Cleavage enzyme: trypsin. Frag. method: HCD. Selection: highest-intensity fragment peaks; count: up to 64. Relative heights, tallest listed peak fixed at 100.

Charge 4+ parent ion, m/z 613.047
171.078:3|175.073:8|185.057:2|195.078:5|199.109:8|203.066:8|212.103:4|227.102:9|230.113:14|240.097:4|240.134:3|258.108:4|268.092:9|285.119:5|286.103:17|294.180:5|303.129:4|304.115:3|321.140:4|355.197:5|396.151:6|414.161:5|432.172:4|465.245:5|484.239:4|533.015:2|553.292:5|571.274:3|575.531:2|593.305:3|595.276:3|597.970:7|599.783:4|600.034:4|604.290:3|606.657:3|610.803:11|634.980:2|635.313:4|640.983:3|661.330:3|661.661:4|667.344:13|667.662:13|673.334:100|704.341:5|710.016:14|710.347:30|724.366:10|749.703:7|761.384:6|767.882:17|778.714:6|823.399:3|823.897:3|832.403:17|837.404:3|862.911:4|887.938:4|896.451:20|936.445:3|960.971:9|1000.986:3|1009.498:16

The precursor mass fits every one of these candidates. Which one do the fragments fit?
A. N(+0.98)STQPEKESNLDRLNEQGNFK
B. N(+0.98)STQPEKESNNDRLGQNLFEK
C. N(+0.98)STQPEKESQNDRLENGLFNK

Result: A, N(+0.98)STQPEKESNLDRLNEQGNFK.

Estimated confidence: probable
Other possibilities: NSTQ(+0.98)PEKESNLDRLNEQGNFK, outside chance
Marked peaks (first sequence): 175.07 a2, 185.06 b2-H2O, 199.11 int(PE-CO), 203.07 b2, 212.10 int(TQ-H2O), 227.10 int(PE), 230.11 int(TQ), 240.10 int(EQ-H2O), 258.11 int(EQ), 286.10 b3-H2O, 294.18 y2, 304.12 b3, 355.20 int(PEK), 414.16 b4-H2O, 432.17 b4, 465.25 y4, 484.24 int(PEKE), 553.29 y9++, 571.27 int(PEKES), 593.31 y5, 597.97 y15+++, 610.80 y10++, 640.98 y16+++, 667.34 y11++, 673.33 y17+++, 704.34 y6-H2O, 724.37 y12++, 749.70 y19+++, 767.88 y13++, 778.71 y20+++, 823.40 y14-H2O++, 823.90 y14-NH3++, 832.40 y14++, 887.94 y15-NH3++, 896.45 y15++, 960.97 y16++, 1000.99 y17-NH3++, 1009.50 y17++